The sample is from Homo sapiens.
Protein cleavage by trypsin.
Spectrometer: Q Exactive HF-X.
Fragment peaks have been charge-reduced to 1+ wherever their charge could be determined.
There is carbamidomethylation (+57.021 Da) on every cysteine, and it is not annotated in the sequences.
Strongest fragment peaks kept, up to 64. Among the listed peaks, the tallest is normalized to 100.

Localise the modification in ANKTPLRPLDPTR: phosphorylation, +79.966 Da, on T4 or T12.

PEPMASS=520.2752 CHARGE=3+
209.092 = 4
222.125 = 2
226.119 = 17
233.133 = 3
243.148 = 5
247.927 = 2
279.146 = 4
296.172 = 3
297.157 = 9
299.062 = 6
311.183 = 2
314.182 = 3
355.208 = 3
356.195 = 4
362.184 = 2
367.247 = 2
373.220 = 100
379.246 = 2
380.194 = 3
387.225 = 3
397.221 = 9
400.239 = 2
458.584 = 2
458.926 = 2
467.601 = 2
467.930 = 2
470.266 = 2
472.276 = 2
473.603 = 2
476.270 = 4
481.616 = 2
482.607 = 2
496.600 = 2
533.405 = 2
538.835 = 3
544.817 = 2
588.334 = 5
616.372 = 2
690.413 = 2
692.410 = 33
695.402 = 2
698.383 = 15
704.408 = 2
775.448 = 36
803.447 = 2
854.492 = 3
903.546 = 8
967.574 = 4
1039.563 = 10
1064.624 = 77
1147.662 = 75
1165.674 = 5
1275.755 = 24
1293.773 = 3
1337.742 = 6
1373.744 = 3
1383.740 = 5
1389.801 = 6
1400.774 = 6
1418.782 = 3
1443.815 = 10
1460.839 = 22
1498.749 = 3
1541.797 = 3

The residue carrying it is T4: ANKT[+79.9663]PLRPLDPTR. Ion evidence (y_3 at 373.220, y_6 at 698.383 and y_9 at 1064.624) fits T4, not T12.

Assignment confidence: 99%
Peaks accounted for: 373.220 -> y_3; 698.383 -> y_6; 854.492 -> y_7; 967.574 -> y_8; 1064.624 -> y_9; 1373.744 -> y_11; 458.584 -> y_11^3+; 496.600 -> y_12^3+; 314.182 -> b_3; 355.208 -> y_3-18; 356.195 -> y_3-17; 1147.662 -> y_10-98; 1275.755 -> y_11-98; 1389.801 -> y_12-98; 695.402 -> y_12-98^2+; 296.172 -> b_3-18; 297.157 -> b_3-17; 397.221 -> b_4-98; 544.817 -> b_10-98^2+; 243.148 -> int. NK; 367.247 -> int. PLR; 692.410 -> int. PLRPLD